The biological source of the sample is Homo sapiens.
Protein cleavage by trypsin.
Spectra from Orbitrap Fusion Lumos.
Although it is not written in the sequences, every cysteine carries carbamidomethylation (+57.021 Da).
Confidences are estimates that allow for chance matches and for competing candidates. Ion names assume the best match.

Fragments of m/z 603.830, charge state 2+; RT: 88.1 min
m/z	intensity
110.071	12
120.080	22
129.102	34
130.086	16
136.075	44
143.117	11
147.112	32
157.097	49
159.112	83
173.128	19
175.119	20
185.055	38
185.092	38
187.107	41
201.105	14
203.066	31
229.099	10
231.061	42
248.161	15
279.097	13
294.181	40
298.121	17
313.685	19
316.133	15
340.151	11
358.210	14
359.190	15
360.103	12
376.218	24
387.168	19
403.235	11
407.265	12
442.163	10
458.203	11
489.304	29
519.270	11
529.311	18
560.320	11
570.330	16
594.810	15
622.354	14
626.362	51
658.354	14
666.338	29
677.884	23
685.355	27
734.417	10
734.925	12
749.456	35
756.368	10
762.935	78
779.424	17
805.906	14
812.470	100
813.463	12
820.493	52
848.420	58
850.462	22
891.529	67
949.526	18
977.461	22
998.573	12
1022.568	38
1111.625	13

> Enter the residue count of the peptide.
It has 11 residues.

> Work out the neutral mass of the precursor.
The value is 1205.645 Da, the product of (m/z − 1.00728) and 2.

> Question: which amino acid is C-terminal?
Lysine (K).

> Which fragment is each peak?
y1 (147.112) | y2 (248.161) | y3 (376.218) | y4 (489.304) | y6 (749.456) | y7 (820.493) | y8 (891.529) | y9 (1022.568) | y10(2+) (560.320) | b2 (185.092) | b3 (316.133) | b4 (387.168) | b5 (458.203) | y1-18 (129.102) | y1-17 (130.086) | y3-18 (358.210) | y3-17 (359.190) | b3-18 (298.121) | a2 (157.097) | int(AAFL) (403.235) | immonium F (120.080)

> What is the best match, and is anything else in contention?
SPMAAFLIQTK
Certainty: 0.99
Probable co-eluting peptide: DDEYDYLFK, charge 2, m/z 604.26; its peaks: b2 (231.061) | y2 (294.181) | b3 (360.103) | y3 (407.265) | y4 (570.330) | y5 (685.355) | y6 (848.420) | y7 (977.461)